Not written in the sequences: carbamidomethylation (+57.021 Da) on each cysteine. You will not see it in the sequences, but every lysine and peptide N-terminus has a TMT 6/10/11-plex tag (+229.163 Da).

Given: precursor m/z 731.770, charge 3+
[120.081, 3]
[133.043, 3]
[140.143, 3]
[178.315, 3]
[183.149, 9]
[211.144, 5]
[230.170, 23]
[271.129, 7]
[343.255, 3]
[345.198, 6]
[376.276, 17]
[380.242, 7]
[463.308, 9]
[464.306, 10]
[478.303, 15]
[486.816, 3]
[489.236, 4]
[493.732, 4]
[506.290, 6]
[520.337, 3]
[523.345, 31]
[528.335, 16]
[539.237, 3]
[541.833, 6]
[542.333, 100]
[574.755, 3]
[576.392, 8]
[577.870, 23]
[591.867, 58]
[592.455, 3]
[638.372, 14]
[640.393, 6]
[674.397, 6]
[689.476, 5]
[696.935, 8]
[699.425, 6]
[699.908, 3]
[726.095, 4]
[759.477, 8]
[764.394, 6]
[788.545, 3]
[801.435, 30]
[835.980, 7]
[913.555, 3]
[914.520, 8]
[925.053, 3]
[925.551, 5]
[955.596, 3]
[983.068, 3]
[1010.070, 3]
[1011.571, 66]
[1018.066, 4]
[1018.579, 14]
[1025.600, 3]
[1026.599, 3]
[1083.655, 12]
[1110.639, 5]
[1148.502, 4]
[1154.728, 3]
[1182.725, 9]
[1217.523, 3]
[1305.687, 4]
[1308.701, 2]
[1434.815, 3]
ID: DGKPVQVPIYDFK - 99%
Elemental formula: C95[13C]12H168N19[15N]3O26
Explained intensity: 72%
Cleavages seen: 10 of 12
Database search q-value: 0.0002
Residues whose order the peaks leave open: G2-K3, P4-V5
Peaks accounted for: 376.276 y_1; 523.345 y_2; 638.372 y_3; 801.435 y_4; 914.520 y_5; 1011.571 y_6; 506.290 y_6++; 1110.639 y_7; 1434.815 y_10; 925.053 y_12++; 345.198 b_1; 759.477 b_3; 380.242 b_3++; 955.596 b_5; 478.303 b_5++; 1083.655 b_6; 542.333 b_6++; 1182.725 b_7; 591.867 b_7++; 640.393 b_8++; 696.935 b_9++; 835.980 b_11++; 1154.728 a_7; 726.095 prec-NH3+++; 183.149 internal PI-CO; 211.144 internal PI; 489.236 internal PIYD; 120.081 immonium F; 230.170 cleaved tag; 925.551 y_12++ M+1

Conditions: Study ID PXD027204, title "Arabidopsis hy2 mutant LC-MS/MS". organism=Arabidopsis thaliana. Experimental condition: strain: Col-4; material: seedlings; genotype: wild type; medium: half-strength Murashige and Skoog, 1% sucrose, agar; fraction: 5. Protein digestion was performed with trypsin. Spectra were acquired by HCD fragmentation; the instrument was Orbitrap Fusion Lumos.